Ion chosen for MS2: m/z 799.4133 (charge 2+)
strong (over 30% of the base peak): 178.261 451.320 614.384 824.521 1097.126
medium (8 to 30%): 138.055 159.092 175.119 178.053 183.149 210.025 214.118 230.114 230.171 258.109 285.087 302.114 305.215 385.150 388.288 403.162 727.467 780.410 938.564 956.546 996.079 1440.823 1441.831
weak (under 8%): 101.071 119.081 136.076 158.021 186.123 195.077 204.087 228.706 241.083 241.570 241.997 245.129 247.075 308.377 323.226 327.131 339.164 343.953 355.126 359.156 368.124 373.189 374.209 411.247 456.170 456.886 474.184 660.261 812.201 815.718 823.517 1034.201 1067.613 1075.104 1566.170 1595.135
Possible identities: {"WDTQENPIYK[+304.2071]": "99%"}
Matched intensity: 50%
Bond coverage: 8 of 9
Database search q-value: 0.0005
Taxon: Mus musculus
Precursor neutral mass: 1596.812 Da
Order taken from the database: W1-D2
Peak labels: 101.071 imm. Q, 136.076 imm. Y, 159.092 imm. W, 230.114 int. TQ, 258.109 int. QE, 302.114 b2, 305.215 tag ion, 359.156 int. TQE, 374.209 int. PIY, 385.150 b3-18, 403.162 b3, 451.320 y1, 474.184 int. DTQE, 614.384 y2, 660.261 b5, 727.467 y3, 824.521 y4, 938.564 y5, 1067.613 y6

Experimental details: The sample was obtained from Mus musculus. Sample details: material: heart. The digestion used trypsin. Spectra were recorded on Orbitrap Fusion Lumos using HCD fragmentation.